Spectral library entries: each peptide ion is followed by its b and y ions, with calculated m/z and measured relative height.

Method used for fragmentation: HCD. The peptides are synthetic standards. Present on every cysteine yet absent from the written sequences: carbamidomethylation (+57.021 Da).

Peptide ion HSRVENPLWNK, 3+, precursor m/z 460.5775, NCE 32
147.113	20 "y1"
191.103	3 "b3^2"
224.121	1 "y3^2"
225.098	2 "b2"
240.638	1 "b4^2"
261.156	19 "y2"
305.159	8 "b5^2"
329.190	6 "y5^2"
362.180	68 "b6^2"
381.199	2 "b3"
410.707	100 "b7^2"
447.235	13 "y3"
467.249	30 "b8^2"
480.268	1 "b4"
500.267	1 "y8^2"
560.288	8 "b9^2"
578.317	1 "y9^2"
609.310	8 "b5"
617.310	4 "b10^2"
621.833	12 "y10^2"
657.372	6 "y5"
723.353	43 "b6"
771.415	1 "y6"
820.406	1 "b7"
900.457	1 "y7"
933.490	20 "b8"
999.526	1 "y8"
1119.569	1 "b9"

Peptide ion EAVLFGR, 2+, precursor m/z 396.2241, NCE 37
175.119	47 "y1"
201.087	22 "b2"
232.140	29 "y2"
379.209	100 "y3"
492.293	94 "y4"
591.361	32 "y5"
662.398	8 "y6"

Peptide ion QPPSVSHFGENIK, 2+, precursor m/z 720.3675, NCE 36
147.113	75 "y1"
260.197	33 "y2"
374.240	16 "y3"
560.304	42 "y5"
607.812	15 "y11^2"
656.338	56 "y12^2"
707.372	81 "y6"
844.431	39 "y7"
931.463	75 "y8"
1117.564	12 "y10"
1214.616	100 "y11"

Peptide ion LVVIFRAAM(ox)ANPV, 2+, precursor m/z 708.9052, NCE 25
213.160	17 "b2"
215.139	100 "y2"
312.228	10 "b3"
329.182	6 "y3"
400.219	1 "y4"
425.312	3 "b4"
435.782	1 "b8^2"
509.299	4 "b9^2"
544.818	3 "b10^2"
547.254	2 "y5"
553.295	1 "y10^2"
572.381	1 "b5"
601.839	6 "b11^2"
602.829	1 "y11^2"
650.366	2 "b12^2"
689.329	1 "y7"
728.482	3 "b6"
799.519	2 "b7"
845.430	2 "y8"
870.556	6 "b8"
992.498	5 "y9"
1017.591	6 "b9"
1088.629	9 "b10"
1105.582	6 "y10"
1202.671	62 "b11"
1204.651	6 "y11"

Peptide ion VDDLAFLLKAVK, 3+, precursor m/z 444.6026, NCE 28
147.113	14 "y1"
215.103	26 "b2"
317.218	10 "y3"
445.297	51 "y8^2"
501.839	19 "y9^2"
558.397	16 "y5"
559.353	37 "y10^2"
616.866	100 "y11^2"
671.481	23 "y6"
818.550	43 "y7"
889.587	34 "y8"